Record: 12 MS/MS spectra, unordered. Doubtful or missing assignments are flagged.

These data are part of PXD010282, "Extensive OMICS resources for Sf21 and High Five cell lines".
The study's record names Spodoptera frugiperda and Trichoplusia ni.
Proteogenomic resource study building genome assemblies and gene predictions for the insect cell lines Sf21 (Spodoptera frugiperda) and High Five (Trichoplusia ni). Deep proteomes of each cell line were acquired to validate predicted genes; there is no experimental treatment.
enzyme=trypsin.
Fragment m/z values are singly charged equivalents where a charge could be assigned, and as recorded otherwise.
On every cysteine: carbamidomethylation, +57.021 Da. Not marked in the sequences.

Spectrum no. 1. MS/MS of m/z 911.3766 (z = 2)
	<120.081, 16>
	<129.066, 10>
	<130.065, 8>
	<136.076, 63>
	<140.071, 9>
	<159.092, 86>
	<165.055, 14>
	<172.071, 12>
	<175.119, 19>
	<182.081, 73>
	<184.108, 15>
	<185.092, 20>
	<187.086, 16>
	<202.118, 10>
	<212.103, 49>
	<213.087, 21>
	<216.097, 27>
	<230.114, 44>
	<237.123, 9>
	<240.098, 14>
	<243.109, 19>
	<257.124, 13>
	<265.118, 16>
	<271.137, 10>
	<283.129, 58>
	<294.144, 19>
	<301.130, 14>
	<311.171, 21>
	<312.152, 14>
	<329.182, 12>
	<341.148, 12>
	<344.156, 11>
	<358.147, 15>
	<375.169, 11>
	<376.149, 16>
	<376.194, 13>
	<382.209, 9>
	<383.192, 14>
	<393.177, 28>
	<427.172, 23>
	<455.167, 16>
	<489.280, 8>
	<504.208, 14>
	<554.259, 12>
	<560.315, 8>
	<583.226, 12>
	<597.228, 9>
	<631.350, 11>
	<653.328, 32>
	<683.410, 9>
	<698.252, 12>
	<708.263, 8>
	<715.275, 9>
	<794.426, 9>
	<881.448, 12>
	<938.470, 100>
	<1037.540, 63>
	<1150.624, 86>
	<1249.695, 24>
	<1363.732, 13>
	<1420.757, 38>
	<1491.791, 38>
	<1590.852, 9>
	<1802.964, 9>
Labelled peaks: immonium W (159.092), y1 (182.081), immonium Y (136.076), y2 (283.129), y3-H2O (393.177), immonium F (120.081), b5-NH3 (455.167), y2-H2O (265.118), b4 (358.147), b3 (301.130), b6-NH3 (583.226), b7-NH3 (698.252), int(SQQ) (344.156), b7 (715.275)
Best match: GGWGNQDFGNYSQQTY
Confidence: strong, 90%

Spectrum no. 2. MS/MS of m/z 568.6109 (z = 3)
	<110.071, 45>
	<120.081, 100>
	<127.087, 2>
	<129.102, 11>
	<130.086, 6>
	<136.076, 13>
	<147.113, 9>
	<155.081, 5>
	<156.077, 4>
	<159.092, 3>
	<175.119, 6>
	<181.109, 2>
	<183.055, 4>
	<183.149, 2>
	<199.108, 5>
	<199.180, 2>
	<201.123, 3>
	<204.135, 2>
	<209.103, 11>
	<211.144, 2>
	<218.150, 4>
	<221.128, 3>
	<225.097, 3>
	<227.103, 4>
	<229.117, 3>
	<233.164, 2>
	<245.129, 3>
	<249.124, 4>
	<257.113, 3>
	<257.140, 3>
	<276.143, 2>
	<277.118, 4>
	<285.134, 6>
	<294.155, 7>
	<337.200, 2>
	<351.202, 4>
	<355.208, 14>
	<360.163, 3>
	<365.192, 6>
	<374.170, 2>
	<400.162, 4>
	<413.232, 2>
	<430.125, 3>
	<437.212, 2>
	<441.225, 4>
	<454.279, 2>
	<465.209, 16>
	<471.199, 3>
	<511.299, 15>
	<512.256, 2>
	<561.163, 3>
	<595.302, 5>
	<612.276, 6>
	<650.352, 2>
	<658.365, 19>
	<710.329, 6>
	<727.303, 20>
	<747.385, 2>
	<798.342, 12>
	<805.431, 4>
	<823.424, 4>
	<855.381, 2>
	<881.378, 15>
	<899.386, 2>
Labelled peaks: immonium F (120.081), immonium H (110.071), b6 (727.303), y6 (658.365), b4 (465.209), b8-H2O (881.378), y5 (511.299), y3 (355.208), b7 (798.342), int(AH) (209.103), y1-H2O (129.102), y1 (147.113), int(GVH) (294.155), y1-NH3 (130.086), int(HF) (285.134), b5 (612.276), int(GVHA) (365.192), y7 (805.431), int(FGVH) (441.225), y2 (218.150), int(HFD) (400.162), int(TF) (249.124), int(AHFD) (471.199), a2 (229.117), b2 (257.113), y2-NH3 (201.123), int(HF-CO) (257.140), int(TF-CO) (221.128), y3-H2O (337.200), b8 (899.386), y4 (454.279), a4 (437.212), int(AH-CO) (181.109)
Best match: (fo)-DLAHFDATFFGVHAK
Confidence: strong, 85%
Close rivals: none of these (very weak, 15%)

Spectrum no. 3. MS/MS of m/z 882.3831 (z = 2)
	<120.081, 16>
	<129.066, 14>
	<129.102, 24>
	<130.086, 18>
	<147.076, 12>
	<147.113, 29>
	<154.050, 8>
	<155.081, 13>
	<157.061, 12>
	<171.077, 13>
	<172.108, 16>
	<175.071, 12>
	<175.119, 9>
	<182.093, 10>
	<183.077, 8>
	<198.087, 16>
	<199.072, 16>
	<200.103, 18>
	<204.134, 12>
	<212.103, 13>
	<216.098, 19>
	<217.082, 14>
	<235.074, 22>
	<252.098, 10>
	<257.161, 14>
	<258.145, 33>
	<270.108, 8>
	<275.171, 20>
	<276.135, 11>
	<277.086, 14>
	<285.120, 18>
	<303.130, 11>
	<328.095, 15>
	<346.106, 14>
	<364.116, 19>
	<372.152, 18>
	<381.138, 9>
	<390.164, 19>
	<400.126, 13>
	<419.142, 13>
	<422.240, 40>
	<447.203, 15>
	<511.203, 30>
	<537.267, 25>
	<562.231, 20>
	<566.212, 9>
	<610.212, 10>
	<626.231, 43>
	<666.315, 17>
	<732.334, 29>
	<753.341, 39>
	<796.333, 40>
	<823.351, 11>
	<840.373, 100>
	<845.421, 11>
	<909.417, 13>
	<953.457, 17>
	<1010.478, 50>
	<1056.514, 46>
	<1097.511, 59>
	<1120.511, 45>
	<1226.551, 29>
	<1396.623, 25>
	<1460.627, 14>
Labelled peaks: y7 (840.373), y10 (1097.511), y9 (1010.478), y3 (422.240), y6 (753.341), y2-NH3 (258.145), y11 (1226.551), y1 (147.113), y13-CH4SO (1396.623), y4 (537.267), y1-H2O (129.102), int(SM(ox)) (235.074), y2 (275.171), int(SM(ox)E) (364.116), int(SQ) (216.098), b4 (390.164), y1-NH3 (130.086), b4-H2O (372.152), b3-H2O (285.120), y5 (666.315), y8 (953.457), immonium F (120.081), int(SQ-H2O) (198.087), int(ES-H2O) (199.072), int(ES) (217.082), y2-H2O (257.161), int(M(ox)E) (277.086), int(SM(ox)E-H2O) (346.106), y13 (1460.627), int(SSED) (419.142), b2-H2O (157.061), b2 (175.071), a2 (147.076), int(FQ) (276.135), b3 (303.130), y7-NH3 (823.351)
Best match: SSQSM(ox)ESGISSEDFQK picked at isotope +1
Confidence: strong, 90%

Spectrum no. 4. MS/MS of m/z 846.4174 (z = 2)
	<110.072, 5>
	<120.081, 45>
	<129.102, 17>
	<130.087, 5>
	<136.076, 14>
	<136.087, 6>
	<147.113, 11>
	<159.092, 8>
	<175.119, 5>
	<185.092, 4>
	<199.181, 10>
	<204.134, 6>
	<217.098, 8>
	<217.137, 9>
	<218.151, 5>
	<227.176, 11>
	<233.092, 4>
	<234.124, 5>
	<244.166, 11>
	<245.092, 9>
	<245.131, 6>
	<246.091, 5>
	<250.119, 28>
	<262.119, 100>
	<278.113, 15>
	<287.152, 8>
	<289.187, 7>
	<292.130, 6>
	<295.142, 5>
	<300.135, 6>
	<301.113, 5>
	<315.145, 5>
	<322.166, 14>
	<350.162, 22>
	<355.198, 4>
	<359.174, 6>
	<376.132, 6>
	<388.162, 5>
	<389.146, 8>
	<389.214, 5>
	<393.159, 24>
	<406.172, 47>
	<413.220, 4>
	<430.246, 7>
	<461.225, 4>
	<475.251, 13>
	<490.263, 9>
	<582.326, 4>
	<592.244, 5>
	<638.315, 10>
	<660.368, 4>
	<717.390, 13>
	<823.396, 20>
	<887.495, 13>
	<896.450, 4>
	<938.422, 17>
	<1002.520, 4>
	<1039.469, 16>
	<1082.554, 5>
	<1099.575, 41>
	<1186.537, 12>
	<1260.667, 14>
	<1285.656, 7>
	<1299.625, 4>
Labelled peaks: b3 (406.172), y12 (1099.575), a2 (250.119), y1-H2O (129.102), b2 (278.113), immonium Y (136.076), y8 (717.390), y10 (887.495), y1 (147.113), y5 (490.263), b3-NH3 (389.146), immonium W (159.092), y13 (1285.656), y2 (204.134), y4 (389.214), b3-H2O (388.162), y12-NH3 (1082.554), y1-NH3 (130.087), y11 (1002.520), y7 (660.368)
Best match: NYQWPDGLGGLTNAGK picked at isotope +1
Confidence: very strong, 99%

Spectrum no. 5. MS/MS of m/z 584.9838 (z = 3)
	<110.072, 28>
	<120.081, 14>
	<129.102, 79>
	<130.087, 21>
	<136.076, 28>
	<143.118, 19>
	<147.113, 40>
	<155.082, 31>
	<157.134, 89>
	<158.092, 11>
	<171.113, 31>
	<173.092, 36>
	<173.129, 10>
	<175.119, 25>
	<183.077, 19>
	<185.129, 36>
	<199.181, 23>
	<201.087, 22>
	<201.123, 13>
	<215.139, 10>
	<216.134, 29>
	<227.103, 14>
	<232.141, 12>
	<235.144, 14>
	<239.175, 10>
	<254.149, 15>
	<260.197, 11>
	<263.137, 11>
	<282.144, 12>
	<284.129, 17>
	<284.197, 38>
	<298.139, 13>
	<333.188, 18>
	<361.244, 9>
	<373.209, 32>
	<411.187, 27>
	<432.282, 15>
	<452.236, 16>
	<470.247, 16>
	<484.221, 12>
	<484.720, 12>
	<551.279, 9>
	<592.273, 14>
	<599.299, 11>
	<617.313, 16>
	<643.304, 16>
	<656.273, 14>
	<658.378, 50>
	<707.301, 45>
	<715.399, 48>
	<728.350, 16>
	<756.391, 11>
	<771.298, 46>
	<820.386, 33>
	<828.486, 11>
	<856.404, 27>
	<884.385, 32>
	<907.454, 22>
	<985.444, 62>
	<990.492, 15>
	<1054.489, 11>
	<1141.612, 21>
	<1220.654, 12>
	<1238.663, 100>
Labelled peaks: y12 (1238.663), y1-H2O (129.102), y6 (658.378), y7 (715.399), y1 (147.113), a2 (173.092), int(PPSE) (411.187), b9-H2O (907.454), b2 (201.087), y11 (1141.612), y1-NH3 (130.087), b2-H2O (183.077), y4 (432.282), int(PEA) (298.139), b3-H2O (282.144), y12-H2O (1220.654), y2 (260.197), y8 (828.486), y3 (361.244)
Best match: EAVSKPPSELGPEATIK
Confidence: moderate, 75%
Close rivals: none of these (very weak, 25%)

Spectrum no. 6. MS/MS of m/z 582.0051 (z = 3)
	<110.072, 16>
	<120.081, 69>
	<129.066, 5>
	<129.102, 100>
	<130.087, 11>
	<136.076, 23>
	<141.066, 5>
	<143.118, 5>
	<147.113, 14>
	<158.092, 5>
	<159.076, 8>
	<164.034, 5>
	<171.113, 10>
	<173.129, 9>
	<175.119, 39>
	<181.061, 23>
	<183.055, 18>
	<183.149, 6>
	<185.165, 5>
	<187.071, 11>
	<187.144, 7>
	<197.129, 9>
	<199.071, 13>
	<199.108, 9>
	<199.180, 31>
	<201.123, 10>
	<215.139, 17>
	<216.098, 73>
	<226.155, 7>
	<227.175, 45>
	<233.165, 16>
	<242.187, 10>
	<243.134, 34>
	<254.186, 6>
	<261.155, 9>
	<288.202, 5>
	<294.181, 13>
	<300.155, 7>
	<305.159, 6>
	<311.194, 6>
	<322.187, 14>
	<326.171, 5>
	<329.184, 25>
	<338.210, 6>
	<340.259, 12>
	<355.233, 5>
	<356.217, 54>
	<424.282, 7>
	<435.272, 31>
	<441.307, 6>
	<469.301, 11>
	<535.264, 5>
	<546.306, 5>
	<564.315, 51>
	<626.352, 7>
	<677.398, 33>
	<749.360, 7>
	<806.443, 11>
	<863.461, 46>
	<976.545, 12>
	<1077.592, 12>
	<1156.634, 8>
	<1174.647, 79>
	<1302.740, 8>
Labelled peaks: y10 (1174.647), b2 (216.098), immonium F (120.081), int(IEL) (356.217), y4 (564.315), y7 (863.461), int(LL) (227.175), y1 (175.119), int(EI) (243.134), y5 (677.398), int(LL-CO) (199.180), y3 (435.272), b3 (329.184), int(TL) (215.139), y2 (322.187), b2-NH3 (199.071), y8 (976.545), y9 (1077.592), y6 (806.443), int(GE) (187.071), int(LK) (242.187), int(LG) (171.113), int(PT) (199.108), int(TL-H2O) (197.129), y10-H2O (1156.634), int(GE-CO) (159.076), y11 (1302.740), int(KP) (226.155), int(LGE) (300.155), int(TL-CO) (187.144), y2-NH3 (305.159), int(IEL-H2O) (338.210), y4-H2O (546.306), int(LG-CO) (143.118), y1-NH3 (158.092), int(QLL) (355.233)
Best match: SQLLKPTLGEIELFR
Confidence: very strong, 99%

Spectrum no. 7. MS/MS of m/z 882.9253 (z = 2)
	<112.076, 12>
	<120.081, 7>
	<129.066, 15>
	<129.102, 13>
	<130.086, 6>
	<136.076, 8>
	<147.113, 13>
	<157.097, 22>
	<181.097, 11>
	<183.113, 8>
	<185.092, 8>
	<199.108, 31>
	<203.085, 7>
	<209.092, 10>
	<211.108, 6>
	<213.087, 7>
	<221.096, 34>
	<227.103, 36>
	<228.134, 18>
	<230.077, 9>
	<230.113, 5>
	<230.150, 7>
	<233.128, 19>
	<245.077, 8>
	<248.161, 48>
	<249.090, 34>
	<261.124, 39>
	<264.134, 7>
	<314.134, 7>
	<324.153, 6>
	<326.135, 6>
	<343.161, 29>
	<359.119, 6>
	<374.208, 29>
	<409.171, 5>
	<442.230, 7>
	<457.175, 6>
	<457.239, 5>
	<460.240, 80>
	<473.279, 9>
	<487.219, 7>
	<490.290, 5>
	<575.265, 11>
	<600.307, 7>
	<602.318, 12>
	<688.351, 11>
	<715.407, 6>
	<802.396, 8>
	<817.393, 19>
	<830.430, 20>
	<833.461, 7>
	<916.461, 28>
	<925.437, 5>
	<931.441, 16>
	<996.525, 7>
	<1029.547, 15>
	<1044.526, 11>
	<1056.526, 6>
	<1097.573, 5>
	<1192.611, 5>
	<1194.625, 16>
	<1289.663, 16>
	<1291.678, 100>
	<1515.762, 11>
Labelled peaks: y4 (460.240), y2 (248.161), b2 (249.090), a2 (221.096), int(PYI) (374.208), y8 (916.461), y7 (817.393), y11 (1289.663), y9 (1029.547), y1-H2O (129.102), y1 (147.113), int(PYIVE) (602.318), y5 (575.265), y13 (1515.762), y6 (688.351), int(PYIV) (473.279), b2-CH4SO (185.092), immonium Y (136.076), y4-H2O (442.230), int(PEPY) (487.219), y2-H2O (230.150), int(PDT) (314.134), int(PEPYI) (600.307), int(PEP) (324.153), y1-NH3 (130.086), b4-H2O (457.175), int(PYIVEL) (715.407), y10 (1192.611)
Best match: M(ox)TPEPYIVELDPDTK picked at isotope +1
Confidence: very strong, 99%

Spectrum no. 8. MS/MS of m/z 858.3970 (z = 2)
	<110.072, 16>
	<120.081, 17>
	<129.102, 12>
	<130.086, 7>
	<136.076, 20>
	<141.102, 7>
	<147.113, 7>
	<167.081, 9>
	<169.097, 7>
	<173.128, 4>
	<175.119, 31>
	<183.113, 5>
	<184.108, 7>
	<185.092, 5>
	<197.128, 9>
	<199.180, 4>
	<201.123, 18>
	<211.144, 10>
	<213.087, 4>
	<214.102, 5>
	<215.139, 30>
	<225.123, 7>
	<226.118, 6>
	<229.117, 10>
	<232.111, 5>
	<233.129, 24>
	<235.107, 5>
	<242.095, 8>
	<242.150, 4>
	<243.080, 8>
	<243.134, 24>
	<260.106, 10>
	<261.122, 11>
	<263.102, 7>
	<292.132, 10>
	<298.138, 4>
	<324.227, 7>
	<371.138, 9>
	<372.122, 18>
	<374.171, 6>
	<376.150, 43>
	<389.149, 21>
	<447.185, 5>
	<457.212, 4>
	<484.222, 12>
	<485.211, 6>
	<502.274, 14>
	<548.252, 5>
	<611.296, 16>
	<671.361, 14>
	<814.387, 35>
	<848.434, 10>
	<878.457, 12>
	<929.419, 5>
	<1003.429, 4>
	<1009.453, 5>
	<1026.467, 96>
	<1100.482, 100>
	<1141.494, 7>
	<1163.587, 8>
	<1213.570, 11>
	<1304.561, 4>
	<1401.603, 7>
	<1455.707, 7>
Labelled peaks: y8 (1100.482), y1 (175.119), b3 (389.149), immonium Y (136.076), b3-NH3 (372.122), y4 (611.296), b4-H2O (484.222), y9 (1213.570), b2 (260.106), b3-H2O (371.138), b2-NH3 (243.080), b2-H2O (242.095), int(LIP) (324.227), b4-NH3 (485.211), a2 (232.111), y7 (1003.429)
Best match: QMELIPYNDCLYR picked at isotope +1
Confidence: strong, 90%

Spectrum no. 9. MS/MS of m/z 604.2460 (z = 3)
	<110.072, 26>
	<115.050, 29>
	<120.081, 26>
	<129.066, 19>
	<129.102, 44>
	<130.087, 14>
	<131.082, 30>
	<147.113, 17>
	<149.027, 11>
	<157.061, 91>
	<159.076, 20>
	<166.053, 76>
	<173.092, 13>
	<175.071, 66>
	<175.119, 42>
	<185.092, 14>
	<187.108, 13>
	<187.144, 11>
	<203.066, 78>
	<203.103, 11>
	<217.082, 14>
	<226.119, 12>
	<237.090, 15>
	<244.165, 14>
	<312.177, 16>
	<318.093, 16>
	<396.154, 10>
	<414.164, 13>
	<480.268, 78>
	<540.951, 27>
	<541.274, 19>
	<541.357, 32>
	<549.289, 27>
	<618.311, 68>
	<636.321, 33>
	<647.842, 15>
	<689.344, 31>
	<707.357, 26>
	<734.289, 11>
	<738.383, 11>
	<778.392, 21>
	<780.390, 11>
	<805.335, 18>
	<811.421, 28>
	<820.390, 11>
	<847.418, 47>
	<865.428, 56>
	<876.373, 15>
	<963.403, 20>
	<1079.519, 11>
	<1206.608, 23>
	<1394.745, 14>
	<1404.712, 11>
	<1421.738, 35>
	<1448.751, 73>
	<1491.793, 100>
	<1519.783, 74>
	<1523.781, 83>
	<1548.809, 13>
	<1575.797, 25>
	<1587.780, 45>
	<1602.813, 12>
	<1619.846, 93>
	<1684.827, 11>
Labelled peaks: y4 (480.268), b2 (203.066), a2 (175.071), y9-H3PO4 (865.428), y1 (175.119), y6-H3PO4 (636.321), y5-H3PO4 (549.289), immonium H (110.072), y7-H3PO4 (707.357), y8-H3PO4 (778.392), y9 (963.403), y7 (805.335), y2 (312.177), b3 (318.093), y8 (876.373), y11-H3PO4 (1079.519)
Best match: SDDGGTTDVSAASS(ph)PAHR
Confidence: very strong, 98%

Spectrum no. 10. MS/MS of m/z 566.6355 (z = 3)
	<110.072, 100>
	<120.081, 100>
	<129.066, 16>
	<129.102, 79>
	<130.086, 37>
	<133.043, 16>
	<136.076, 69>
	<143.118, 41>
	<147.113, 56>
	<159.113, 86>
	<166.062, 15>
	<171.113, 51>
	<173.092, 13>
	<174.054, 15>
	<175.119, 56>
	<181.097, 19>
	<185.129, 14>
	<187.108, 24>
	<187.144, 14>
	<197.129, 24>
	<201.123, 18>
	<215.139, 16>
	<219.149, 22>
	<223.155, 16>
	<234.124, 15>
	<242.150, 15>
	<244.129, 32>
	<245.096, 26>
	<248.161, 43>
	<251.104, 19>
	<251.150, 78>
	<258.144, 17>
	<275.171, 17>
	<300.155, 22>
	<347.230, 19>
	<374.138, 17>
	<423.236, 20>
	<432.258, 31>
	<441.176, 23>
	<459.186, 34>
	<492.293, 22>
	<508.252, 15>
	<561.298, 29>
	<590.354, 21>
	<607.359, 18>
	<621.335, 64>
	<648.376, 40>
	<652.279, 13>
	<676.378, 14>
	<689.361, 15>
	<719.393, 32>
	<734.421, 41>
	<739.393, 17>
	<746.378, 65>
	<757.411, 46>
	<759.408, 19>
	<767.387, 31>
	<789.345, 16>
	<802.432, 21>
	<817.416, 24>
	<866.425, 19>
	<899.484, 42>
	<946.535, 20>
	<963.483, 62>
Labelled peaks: immonium H (110.072), y1-H2O (129.102), b2 (251.150), b5 (621.335), y9 (963.483), y1 (147.113), y2 (248.161), y9-CH4SO (899.484), b6 (734.421), y1-NH3 (130.086), int(SGV) (244.129), y7 (719.393), b14-NH3^2+ (767.387), b4 (492.293), y6 (590.354), y8-CH4SO (802.432), y8 (866.425), y3 (347.230), int(PM(ox)E) (374.138), y4-NH3^2+ (215.139), a2 (223.155), int(HQIE) (508.252)
Best match: LHQIELPM(ox)ESGVVTK picked at isotope +1
Confidence: very strong, 98%

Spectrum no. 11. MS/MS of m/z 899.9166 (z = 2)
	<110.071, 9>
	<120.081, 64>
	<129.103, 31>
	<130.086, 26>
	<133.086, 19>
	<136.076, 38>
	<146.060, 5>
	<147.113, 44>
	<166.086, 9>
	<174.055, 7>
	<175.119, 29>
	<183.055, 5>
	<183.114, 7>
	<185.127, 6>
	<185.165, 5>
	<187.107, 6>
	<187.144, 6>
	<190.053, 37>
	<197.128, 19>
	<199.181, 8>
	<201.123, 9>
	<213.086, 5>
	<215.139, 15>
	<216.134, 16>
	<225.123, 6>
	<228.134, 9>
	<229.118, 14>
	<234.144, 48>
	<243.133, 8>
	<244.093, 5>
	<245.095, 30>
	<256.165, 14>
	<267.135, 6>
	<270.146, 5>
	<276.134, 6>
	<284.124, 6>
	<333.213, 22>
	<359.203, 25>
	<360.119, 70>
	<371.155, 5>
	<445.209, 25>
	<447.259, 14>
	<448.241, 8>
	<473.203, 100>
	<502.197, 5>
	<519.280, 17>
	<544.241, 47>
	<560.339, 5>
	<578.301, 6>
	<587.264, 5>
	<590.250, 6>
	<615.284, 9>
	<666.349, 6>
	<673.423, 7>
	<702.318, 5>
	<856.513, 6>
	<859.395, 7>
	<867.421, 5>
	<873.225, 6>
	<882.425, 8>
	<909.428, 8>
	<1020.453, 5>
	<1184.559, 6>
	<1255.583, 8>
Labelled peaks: b4 (473.203), b3 (360.119), immonium F (120.081), y2 (234.144), b5 (544.241), y1 (147.113), y1-H2O (129.103), b2 (245.095), y1-NH3 (130.086), a4 (445.209), y3 (333.213), y5 (519.280), y2-H2O (216.134), int(DL) (229.118), int(LAA) (256.165), b6 (615.284), int(DL-CO) (201.123), y8 (909.428), y4 (448.241), y11 (1255.583), int(FQ) (276.134), y10 (1184.559), y6 (666.349), int(VS) (187.107), int(LA) (185.127), int(NE) (244.093), y9-NH3 (1020.453)
Best match: FN(-nh3)DLAAFQNEFADVSK
Confidence: moderate, 75%
Close rivals: none of these (very weak, 25%)

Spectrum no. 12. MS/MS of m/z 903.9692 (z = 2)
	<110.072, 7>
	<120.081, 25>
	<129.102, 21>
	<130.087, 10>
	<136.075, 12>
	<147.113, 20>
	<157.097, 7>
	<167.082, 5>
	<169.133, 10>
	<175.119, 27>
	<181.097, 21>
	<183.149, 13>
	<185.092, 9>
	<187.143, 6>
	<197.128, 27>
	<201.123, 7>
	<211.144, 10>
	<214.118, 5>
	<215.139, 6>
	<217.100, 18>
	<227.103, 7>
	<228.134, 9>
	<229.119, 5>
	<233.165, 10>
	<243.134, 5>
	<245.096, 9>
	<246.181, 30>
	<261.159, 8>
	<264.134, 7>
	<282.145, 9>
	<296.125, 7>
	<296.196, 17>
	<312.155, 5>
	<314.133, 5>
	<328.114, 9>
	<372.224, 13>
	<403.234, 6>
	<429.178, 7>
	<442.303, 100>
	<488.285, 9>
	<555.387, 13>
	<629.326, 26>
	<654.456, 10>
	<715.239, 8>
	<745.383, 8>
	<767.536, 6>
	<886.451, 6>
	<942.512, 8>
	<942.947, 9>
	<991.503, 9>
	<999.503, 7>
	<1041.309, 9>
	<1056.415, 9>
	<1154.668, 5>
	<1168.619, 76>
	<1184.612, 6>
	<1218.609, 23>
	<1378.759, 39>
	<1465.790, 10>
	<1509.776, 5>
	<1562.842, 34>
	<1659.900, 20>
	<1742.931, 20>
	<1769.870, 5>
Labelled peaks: y1 (175.119), immonium F (120.081), a2 (233.165), b5 (488.285), y7 (745.383), b2 (261.159)
Best match: LFVGAVGSLTDAADDVVR picked at isotope +2
Confidence: moderate, 65%
Close rivals: none of these (very weak, 35%)